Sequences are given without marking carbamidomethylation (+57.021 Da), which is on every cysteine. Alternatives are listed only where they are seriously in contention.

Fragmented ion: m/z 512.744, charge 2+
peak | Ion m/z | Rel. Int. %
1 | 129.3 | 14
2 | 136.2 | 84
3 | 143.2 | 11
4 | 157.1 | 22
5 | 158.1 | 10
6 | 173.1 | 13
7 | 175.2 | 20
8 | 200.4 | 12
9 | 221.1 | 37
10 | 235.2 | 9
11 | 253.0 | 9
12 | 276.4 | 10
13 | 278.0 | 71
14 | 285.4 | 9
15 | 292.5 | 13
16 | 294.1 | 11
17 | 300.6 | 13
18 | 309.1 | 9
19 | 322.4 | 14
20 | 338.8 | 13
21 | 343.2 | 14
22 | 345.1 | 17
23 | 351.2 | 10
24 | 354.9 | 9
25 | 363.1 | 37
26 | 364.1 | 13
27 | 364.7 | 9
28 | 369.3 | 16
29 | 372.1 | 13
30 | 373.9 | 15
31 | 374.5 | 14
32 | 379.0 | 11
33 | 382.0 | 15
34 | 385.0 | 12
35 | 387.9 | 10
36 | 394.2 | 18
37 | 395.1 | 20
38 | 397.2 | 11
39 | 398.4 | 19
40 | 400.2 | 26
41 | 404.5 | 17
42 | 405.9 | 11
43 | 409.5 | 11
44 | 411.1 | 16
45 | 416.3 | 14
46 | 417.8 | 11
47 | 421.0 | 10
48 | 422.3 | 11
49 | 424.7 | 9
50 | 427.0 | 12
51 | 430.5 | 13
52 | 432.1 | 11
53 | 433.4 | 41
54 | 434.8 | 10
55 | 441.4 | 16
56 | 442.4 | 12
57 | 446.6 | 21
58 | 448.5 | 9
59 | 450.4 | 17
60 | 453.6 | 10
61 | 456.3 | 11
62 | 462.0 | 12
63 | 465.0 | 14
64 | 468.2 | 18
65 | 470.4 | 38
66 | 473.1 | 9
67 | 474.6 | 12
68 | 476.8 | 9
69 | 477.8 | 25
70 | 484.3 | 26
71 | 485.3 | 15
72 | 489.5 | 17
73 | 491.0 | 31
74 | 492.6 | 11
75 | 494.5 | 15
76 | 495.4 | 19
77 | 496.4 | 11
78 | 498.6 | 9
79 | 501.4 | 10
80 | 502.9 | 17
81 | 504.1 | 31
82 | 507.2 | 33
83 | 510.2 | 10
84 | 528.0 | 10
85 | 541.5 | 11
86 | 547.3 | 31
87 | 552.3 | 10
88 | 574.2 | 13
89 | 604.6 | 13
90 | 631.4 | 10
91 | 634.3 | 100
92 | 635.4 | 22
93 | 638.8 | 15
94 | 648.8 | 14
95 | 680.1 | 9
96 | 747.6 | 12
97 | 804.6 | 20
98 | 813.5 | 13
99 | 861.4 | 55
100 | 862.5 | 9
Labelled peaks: 175.2 (y1 +R), 433.4 (y4 +NSG), 547.3 (y5 +N), 634.3 (y6 +S), 861.4 (y9 +GGL), 221.1 (b2 +YG), 278.0 (b3 +G), 157.1 (y1-H2O), 504.1 (precursor-H2O++), 635.4 (y6 isotope), 862.5 (y9 isotope)
Peptide candidates:
* YGGLSNNSGR | 99%
Molecular formula: C41H65N15O16
Intensity explained: 25%
Backbone bonds with an ion: 7 of 9
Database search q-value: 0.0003
Precursor neutral mass: 1023.473 Da
Order not fixed by the main ion series: N7-G9

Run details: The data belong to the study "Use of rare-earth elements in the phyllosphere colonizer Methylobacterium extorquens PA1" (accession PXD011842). The sample was sourced from Methylorubrum extorquens PA1. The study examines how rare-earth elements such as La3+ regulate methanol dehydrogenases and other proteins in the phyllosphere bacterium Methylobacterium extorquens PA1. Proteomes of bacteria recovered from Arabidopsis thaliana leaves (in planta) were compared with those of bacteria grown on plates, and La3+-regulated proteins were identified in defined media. Conditions of this sample: strain: PA1; material: bacterial cells. The digest was prepared with trypsin. Setup: Orbitrap Fusion, HCD. Expect fragment mass errors of up to 0.5 m/z.